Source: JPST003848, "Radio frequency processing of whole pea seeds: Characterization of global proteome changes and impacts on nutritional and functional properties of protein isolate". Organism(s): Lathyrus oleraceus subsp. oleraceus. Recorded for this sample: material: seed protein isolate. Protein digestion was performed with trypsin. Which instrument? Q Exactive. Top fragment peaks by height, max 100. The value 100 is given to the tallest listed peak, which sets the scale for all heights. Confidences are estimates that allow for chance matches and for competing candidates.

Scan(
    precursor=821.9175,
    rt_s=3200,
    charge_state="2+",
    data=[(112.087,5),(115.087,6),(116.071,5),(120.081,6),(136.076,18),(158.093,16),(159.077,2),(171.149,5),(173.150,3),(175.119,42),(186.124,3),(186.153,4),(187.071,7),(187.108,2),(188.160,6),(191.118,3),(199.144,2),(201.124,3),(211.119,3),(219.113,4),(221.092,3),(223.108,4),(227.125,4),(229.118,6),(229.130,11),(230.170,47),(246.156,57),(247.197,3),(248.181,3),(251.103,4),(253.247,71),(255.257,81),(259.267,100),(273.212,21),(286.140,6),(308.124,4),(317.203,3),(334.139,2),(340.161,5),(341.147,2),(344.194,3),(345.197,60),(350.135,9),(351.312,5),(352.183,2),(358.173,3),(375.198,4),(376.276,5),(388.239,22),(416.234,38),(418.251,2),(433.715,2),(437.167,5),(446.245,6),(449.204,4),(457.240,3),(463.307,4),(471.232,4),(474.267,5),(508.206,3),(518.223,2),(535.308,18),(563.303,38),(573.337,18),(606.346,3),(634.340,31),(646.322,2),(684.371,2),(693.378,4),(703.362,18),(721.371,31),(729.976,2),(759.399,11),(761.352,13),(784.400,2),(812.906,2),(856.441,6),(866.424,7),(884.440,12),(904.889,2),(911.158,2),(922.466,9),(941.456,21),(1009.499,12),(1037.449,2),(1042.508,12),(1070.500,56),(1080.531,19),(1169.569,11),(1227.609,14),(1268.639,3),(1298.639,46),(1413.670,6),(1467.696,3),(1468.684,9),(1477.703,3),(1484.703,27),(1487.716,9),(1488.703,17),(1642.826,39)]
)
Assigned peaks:
imm(R-NH3): 112.087
imm(F): 120.081
imm(Y): 136.076
y_1-NH3: 158.093
internal-AS: 159.077
internal-VV-CO: 171.149
y_1: 175.119
internal-GE: 187.071
internal-AF-CO: 191.118
internal-VV: 199.144
internal-EV-CO: 201.124
internal-AF: 219.113
internal-YG: 221.092
internal-SY-CO: 223.108
internal-EV: 229.118
y_2-NH3: 229.130
cleaved tag: 230.170
y_2: 246.156
internal-SY: 251.103
internal-GEV: 286.140
internal-SYG: 308.124
a_1: 317.203
b_1: 345.197
internal-YGE: 350.135
y_3-NH3: 358.173
y_3: 375.198
a_2: 388.239
b_2: 416.234
internal-SYGE: 437.167
internal-YGEV: 449.204
y_4-NH3: 457.240
y_4: 474.267
a_3: 535.308
b_3: 563.303
y_5: 573.337
a_4: 606.346
b_4: 634.340
y_6-H2O: 684.371
a_5: 693.378
b_5-H2O: 703.362
b_5: 721.371
y_7: 759.399
prec-H2O^2+: 812.906
a_6: 856.441
b_6-H2O: 866.424
b_6: 884.440
y_8: 922.466
b_7: 941.456
y_9: 1009.499
a_8: 1042.508
b_8: 1070.500
y_10: 1080.531
b_9: 1169.569
y_11: 1227.609
b_10: 1268.639
y_12: 1298.639
prec: 1642.826
Plausible peptides:
  [+229.1629]-DAFASYGEVVEAR (0.99)
Modifications: a TMT 6/10/11-plex tag on the N-terminus | Molecular formula: C70[13C]4H112N17[15N]O24 | Share of listed intensity explained: 65% | Protein: Glycine-rich RNA-binding protein (KIW84_052975, P93486) | Residues: 54-66 | Observed mass: 1641.820 Da | Order not shown by the fragments: none